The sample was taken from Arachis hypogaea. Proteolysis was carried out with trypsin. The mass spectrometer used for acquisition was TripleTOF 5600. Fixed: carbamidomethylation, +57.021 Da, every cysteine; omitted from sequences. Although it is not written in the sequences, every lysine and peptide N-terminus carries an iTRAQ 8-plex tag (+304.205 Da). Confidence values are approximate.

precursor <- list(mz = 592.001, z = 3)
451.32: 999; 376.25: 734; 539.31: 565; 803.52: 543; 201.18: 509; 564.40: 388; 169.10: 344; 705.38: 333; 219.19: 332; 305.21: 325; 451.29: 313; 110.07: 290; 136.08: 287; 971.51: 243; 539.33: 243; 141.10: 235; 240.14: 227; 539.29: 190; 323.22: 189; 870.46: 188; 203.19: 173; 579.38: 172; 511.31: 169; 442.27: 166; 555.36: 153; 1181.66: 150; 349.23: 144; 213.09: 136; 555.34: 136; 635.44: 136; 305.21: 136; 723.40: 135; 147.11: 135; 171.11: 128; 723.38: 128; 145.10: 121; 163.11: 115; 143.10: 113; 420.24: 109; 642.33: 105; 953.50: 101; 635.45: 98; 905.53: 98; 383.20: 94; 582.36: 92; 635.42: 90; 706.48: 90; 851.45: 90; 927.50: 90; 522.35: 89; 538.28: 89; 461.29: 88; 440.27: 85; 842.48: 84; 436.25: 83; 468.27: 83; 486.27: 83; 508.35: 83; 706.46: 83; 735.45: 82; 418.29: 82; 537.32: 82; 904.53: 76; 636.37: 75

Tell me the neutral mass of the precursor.
In daltons, 1772.981, from (m/z − 1.00728) × 3.

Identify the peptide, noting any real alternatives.
AYPSFTPAAIK (0.99)

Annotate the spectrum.
Y immonium	136.08
internal-PA	169.10
internal-PAA	240.14
tag ion	305.21
b1	376.25
y1	451.32
a2	511.31
b2	539.31
y2	564.40
y3	635.44
b3	636.37
b4-H2O	705.38
y4	706.48
b4	723.40
y5	803.52
b5	870.46
b6-H2O	953.50
b6	971.51

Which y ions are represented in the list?
y1, y2, y3, y4 and y5.

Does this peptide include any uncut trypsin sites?
Zero.

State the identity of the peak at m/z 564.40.
Assignment for m/z 564.40: y2, i.e. the last 2 residues (IK), charge 1+.